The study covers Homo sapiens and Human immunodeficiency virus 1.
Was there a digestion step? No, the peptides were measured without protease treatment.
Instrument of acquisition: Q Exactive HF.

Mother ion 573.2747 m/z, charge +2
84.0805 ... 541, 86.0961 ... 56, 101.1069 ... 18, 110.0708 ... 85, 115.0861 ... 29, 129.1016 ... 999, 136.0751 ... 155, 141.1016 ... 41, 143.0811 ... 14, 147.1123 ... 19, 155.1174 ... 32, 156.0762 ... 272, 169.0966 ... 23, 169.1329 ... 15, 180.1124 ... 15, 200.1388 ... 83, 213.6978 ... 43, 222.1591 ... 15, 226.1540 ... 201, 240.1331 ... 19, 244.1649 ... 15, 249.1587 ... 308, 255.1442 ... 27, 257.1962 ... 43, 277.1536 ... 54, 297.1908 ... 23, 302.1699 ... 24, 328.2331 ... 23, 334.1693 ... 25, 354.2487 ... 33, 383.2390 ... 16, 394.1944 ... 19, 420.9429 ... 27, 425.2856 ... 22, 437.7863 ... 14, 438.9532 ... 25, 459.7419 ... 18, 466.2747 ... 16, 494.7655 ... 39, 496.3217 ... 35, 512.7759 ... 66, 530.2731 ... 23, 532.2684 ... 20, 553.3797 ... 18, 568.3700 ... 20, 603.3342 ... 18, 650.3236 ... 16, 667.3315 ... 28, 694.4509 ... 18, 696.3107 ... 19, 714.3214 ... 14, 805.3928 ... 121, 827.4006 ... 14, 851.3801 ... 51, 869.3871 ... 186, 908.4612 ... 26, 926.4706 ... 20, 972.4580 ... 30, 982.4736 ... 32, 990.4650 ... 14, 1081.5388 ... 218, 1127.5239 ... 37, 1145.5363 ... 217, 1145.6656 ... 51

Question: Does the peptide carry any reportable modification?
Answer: Modified: yes (oxidation on M6).

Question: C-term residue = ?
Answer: Histidine, i.e. H.

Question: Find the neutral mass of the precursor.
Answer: In daltons, 1144.535, from (m/z − 1.00728) × 2.

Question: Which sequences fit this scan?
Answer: {"YISDHM[+15.9949]KVH": 0.99}

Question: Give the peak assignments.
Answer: [(156.0762, "y1"), (255.1442, "y2"), (383.2390, "y3"), (530.2731, "y4"), (667.3315, "y5"), (334.1693, "y5++"), (869.3871, "y7"), (982.4736, "y8"), (277.1536, "b2"), (990.4650, "b8"), (466.2747, "y4-CH4SO"), (603.3342, "y5-CH4SO"), (302.1699, "y5-CH4SO++"), (805.3928, "y7-CH4SO"), (851.3801, "y7-H2O"), (827.4006, "b7-CH4SO"), (926.4706, "b8-CH4SO"), (972.4580, "b8-H2O"), (249.1587, "a2"), (1145.5363, "parent"), (84.0805, "immonium K-NH3"), (86.0961, "immonium L/I"), (101.1069, "immonium K"), (110.0708, "immonium H"), (136.0751, "immonium Y")]

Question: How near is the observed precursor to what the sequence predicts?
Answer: With a calculated m/z of 573.2740, the error comes to +1.1 ppm.

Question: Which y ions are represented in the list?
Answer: y1, y2, y3, y4, y5, y7 and y8.

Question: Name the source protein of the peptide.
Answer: Myc-associated zinc finger protein (MAZ, P56270, Homo sapiens), residues 405 to 413.